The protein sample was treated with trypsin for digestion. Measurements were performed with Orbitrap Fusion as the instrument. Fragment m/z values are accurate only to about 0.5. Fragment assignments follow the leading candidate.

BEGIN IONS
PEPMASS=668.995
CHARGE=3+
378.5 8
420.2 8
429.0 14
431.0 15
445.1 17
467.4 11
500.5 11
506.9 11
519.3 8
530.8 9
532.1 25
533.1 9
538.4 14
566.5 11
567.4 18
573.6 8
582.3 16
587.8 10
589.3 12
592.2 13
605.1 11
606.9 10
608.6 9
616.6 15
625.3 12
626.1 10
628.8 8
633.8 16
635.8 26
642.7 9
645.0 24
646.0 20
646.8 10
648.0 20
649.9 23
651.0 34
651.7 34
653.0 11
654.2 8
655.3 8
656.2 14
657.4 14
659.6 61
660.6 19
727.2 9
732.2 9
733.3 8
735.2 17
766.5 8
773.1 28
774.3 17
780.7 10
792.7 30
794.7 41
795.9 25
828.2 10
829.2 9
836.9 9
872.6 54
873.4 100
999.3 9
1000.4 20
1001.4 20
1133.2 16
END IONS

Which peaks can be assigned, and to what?
445.1 → y5
532.1 → y6
773.1 → y8
635.8 → y13^2
792.7 → y16^2
873.4 → y17^2
1133.2 → b10
567.4 → b10^2
616.6 → b11^2
780.7 → b14^2
735.2 → b6 or y15^2
533.1 → y6+i

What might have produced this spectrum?
FLC(+57.02)DAKPGDEVQISGPSGK, secure, 99%